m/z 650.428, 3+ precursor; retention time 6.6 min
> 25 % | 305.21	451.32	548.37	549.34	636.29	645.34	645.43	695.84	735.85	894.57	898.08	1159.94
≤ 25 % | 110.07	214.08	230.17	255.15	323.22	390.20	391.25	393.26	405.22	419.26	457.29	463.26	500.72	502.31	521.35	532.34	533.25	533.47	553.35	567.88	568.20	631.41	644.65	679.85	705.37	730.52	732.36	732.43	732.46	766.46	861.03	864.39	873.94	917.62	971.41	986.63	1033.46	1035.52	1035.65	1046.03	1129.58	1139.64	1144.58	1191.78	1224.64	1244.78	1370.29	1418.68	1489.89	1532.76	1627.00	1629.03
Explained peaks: 451.32: y1 +K(tmtpro); 548.37: y2 +P; 567.88: y5++ +PGK(tmtpro); 1191.78: y6 +G; 419.26: b1 +(tmtpro)-N; 532.34: b2 +L; 645.43: b3 +L; 894.57: b6-H2O; 305.21: tag ion
Proposed sequence: (tmtpro)-NLLLGPGK(tmtpro)PK(tmtpro)
Posterior probability: 99%
Mods: a TMTpro tag on the N-terminus, a TMTpro tag on K8 and a TMTpro tag on K10 | Calculated monoisotopic mass: 1948.2655 Da | Share of listed intensity explained: 23% | Cleavages seen: 7 of 9 | Protein match: Transcription factor Gibbin (AHDC1, Q5TGY3) | Residues the ladder does not order: P6-K8

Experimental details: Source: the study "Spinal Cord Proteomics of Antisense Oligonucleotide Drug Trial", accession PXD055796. The sample was obtained from Homo sapiens. Sample conditions: run type: fraction series; material: spinal cord tissue; extract: high-pH reversed-phase peptide fraction; fraction: 55. The peptides come from proteins digested with trypsin. Fragmentation by HCD; spectra measured on Orbitrap Astral.